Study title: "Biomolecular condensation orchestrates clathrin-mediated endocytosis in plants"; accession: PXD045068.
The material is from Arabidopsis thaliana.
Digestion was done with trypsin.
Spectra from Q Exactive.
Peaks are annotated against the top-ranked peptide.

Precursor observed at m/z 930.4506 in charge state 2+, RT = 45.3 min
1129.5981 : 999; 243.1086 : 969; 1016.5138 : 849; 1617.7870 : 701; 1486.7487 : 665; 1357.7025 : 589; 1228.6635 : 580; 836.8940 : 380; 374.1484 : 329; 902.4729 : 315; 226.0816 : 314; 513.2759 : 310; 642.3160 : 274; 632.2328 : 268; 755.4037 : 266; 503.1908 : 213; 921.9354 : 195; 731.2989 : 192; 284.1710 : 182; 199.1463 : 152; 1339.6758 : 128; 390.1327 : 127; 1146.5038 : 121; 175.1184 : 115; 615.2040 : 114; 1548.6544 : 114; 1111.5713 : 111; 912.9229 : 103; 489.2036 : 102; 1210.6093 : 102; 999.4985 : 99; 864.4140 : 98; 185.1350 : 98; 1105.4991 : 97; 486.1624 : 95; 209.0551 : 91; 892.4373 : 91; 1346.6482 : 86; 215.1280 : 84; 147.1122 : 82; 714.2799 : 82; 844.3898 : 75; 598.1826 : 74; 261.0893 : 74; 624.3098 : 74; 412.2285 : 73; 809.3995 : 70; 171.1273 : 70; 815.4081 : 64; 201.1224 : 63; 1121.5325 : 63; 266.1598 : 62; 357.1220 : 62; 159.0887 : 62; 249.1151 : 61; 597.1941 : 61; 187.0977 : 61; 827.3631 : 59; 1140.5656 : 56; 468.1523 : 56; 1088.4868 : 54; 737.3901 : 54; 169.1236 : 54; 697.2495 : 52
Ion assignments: 147.1122 = y1 +K, 284.1710 = y2 +H, 412.2285 = y3 +Q, 513.2759 = y4 +T, 642.3160 = y5 +E, 755.4037 = y6 +L, 902.4729 = y7 +F, 1016.5138 = y8 +N, 1129.5981 = y9 +I, 1228.6635 = y10 +V, 1357.7025 = y11 +E, 1486.7487 = y12 +E, 1617.7870 = y13 +M, 809.3995 = y13^2, 243.1086 = b2 +NQ, 374.1484 = b3 +M, 503.1908 = b4 +E, 632.2328 = b5 +E, 731.2989 = b6 +V, 844.3898 = b7 +I, 1105.4991 = b9 +NF, 266.1598 = y2-H2O, 624.3098 = y5-H2O, 737.3901 = y6-H2O, 864.4140 = y14-H2O^2, 226.0816 = b2-NH3, 357.1220 = b3-NH3, 486.1624 = b4-NH3, 615.2040 = b5-NH3, 714.2799 = b6-NH3, 827.3631 = b7-NH3, 921.9354 = prec-NH3^2, 261.0893 = internal-ME, 390.1327 = internal-MEE, 489.2036 = internal-MEEV
Peptide call: NQMEEVINFLETQHK, 99%
PTMs: none | Precursor error: -0.9 ppm | Cleavages seen: 13 of 14 | Stretches of unproven order: N1-Q2